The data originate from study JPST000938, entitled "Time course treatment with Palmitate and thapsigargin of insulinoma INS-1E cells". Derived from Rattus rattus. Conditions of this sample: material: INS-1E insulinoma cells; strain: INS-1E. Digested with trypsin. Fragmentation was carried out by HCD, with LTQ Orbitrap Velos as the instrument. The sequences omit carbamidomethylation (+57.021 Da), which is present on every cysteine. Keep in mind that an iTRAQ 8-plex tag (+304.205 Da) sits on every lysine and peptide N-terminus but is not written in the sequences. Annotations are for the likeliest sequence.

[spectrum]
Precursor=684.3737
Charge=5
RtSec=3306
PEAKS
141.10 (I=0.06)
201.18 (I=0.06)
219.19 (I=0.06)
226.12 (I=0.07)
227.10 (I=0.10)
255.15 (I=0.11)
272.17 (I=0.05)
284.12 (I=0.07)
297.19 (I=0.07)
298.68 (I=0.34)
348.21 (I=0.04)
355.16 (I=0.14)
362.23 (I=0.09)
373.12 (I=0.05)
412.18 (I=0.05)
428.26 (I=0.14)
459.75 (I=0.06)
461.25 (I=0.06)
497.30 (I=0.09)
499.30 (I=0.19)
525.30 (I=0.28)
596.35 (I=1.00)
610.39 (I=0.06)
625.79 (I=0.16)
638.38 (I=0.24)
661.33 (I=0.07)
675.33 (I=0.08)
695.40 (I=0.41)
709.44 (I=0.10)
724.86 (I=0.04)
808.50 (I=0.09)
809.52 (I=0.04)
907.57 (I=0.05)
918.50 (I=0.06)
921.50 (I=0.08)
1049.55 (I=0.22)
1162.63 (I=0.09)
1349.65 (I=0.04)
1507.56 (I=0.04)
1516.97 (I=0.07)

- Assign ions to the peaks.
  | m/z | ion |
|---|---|
| 226.12 | internal-PAG |
| 227.10 | internal-PE |
| 255.15 | y2-NH3+ |
| 272.17 | y2+ |
| 284.12 | internal-GPE |
| 298.68 | y6++ |
| 355.16 | internal-PEQ |
| 362.23 | b1+ |
| 373.12 | internal-PDC |
| 412.18 | internal-GPEQ |
| 428.26 | y4+ |
| 497.30 | a2+ |
| 499.30 | y5+ |
| 525.30 | b2+ |
| 596.35 | y6+ |
| 610.39 | a3+ |
| 638.38 | b3+ |
| 695.40 | b4+ |
| 709.44 | y7+ |
| 808.50 | y8+ |
| 809.52 | y8+ iso1 |
| 907.57 | y9+ |
| 918.50 | internal-PDCLK |
| 921.50 | b6+ |
| 1049.55 | b7+ |
| 1162.63 | b8+ |

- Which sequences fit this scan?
  GYLGPEQLPDCLKGCDVVVIPAGVPR
Certainty: 99%